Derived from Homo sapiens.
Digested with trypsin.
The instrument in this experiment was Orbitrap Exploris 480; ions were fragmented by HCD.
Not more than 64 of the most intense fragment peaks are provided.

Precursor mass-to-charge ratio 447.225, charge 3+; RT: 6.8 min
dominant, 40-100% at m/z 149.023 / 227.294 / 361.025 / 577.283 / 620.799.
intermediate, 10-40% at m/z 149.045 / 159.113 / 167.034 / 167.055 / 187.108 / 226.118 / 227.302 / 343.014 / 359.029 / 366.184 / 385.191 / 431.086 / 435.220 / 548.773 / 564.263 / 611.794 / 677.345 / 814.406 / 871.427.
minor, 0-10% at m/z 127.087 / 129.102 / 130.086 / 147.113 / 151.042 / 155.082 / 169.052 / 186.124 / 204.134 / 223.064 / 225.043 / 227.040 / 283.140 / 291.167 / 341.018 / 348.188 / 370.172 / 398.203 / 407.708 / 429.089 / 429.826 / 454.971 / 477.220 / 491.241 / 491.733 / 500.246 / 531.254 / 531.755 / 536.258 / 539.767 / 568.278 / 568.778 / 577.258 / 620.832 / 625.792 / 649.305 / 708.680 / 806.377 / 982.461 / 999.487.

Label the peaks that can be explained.
internal GP-CO 127.087
y1-H2O+ 129.102
y1-NH3+ 130.086
y1+ 147.113
internal GP 155.082
a2+ 159.113
y2-H2O+ 186.124
b2+ 187.108
y2+ 204.134
b3-H2O+ 226.118
internal GPQ 283.140
y3+ 291.167
y4+ 348.188
y11+++ 366.184
internal SGPQ 370.172
y12+++ 385.191
y8++ 407.708
y5+ 435.220
y10-H2O++ 491.241
y10-NH3++ 491.733
y10++ 500.246
y11-H2O++ 539.767
y11++ 548.773
y6+ 564.263
y12-H2O++ 568.278
y12++ 577.283
y13-H2O++ 611.794
y13++ 620.799
y7+ 677.345
y8+ 814.406
y9+ 871.427
y10-NH3+ 982.461
y10+ 999.487

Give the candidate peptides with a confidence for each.
VSGPQGHLESGSGK (0.99)